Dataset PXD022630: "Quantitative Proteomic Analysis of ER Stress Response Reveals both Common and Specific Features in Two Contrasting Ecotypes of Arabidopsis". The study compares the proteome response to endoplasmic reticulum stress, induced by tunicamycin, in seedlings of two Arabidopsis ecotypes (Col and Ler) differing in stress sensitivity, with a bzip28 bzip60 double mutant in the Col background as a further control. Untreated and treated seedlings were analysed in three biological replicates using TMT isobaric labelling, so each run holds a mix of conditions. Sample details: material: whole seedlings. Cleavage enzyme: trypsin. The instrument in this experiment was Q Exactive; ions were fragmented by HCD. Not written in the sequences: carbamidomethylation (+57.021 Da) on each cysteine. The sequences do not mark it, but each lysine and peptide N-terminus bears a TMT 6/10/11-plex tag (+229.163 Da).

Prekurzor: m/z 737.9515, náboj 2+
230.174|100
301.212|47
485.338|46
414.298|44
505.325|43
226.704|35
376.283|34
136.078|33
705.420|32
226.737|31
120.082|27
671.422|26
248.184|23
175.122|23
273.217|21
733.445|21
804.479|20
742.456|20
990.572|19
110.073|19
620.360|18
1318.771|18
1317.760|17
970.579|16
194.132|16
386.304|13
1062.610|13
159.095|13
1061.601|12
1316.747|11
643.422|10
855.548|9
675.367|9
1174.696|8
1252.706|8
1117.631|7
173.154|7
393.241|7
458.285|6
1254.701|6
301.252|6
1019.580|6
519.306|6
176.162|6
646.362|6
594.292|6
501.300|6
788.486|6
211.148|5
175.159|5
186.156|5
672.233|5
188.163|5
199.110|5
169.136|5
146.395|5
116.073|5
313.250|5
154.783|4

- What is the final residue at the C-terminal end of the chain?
  Residue: lysine (K).

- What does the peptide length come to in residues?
  A total of 9 residues.

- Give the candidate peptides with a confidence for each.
  AIAWAIDEK
Estimated confidence: confident, 99%

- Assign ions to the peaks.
  376.283 y1 | 505.325 y2 | 620.360 y3 | 733.445 y4 | 804.479 y5 | 990.572 y6 | 1061.601 y7 | 1174.696 y8 | 301.212 b1 | 414.298 b2 | 485.338 b3 | 671.422 b4 | 742.456 b5 | 855.548 b6 | 970.579 b7 | 273.217 a1 | 386.304 a2 | 643.422 a4 | 159.095 immonium W | 230.174 tag ion | 1062.610 y7 13C

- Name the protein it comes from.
  ATP-dependent Clp protease ATP-binding subunit CLPT1, chloroplastic (CLPT1, Q93WL3), residues 170 to 178; number of other genes with the same peptide: 2.

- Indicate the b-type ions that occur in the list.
  b1, b2, b3, b4, b5, b6 and b7.

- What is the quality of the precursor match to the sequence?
  m/z calculated: 737.9371. Resulting error: +19.5 ppm.